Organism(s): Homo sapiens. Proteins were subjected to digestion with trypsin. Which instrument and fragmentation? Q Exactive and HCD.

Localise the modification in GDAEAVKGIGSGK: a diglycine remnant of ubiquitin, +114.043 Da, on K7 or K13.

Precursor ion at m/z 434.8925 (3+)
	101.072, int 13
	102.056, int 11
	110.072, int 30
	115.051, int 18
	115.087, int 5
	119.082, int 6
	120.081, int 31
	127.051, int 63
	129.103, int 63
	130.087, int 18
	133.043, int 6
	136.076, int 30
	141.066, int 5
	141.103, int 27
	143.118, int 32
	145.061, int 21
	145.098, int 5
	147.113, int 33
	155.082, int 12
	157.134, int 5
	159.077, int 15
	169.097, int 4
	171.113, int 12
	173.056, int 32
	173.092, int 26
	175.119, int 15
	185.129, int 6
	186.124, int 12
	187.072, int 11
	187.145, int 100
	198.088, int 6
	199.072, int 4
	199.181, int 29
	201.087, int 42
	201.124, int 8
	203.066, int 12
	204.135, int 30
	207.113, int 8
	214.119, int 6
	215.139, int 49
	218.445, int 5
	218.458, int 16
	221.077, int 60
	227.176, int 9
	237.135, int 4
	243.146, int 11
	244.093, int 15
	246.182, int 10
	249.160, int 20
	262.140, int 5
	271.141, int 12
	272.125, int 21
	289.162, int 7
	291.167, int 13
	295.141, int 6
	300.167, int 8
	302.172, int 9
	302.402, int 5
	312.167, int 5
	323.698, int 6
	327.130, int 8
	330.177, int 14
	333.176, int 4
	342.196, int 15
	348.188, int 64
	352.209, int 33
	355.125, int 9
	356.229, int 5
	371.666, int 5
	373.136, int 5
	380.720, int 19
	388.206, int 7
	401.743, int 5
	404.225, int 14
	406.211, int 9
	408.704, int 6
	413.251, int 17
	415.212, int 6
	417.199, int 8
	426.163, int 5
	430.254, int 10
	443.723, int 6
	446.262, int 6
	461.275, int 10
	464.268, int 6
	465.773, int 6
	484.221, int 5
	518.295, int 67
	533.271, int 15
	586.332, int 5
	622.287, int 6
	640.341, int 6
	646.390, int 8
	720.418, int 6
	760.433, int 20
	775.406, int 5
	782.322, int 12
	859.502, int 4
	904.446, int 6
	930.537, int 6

Modification site K7, peptide GDAEAVK(gg)GIGSGK. The ions y1 at 147.113, y4 at 348.188 and y6 at 518.295 fit K7 and not K13.

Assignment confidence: confident, 99%
Ion assignments: 102.06 -> Imm-E, 129.10 -> y1-H2O, 130.09 -> y1-NH3, 145.06 -> a2, 147.11 -> y1, 173.06 -> b2, 186.12 -> y2-H2O, 204.14 -> y2, 244.09 -> b3, 272.13 -> AEA internal, 291.17 -> y3, 330.18 -> y4-H2O, 348.19 -> y4, 355.13 -> b4-H2O, 373.14 -> b4, 380.72 -> y7²⁺, 413.25 -> AVK(gg) internal, 426.16 -> b5-H2O, 430.25 -> y8²⁺, 461.28 -> y5, 465.77 -> y9²⁺, 518.30 -> y6, 760.43 -> y7, 859.50 -> y8, 930.54 -> y9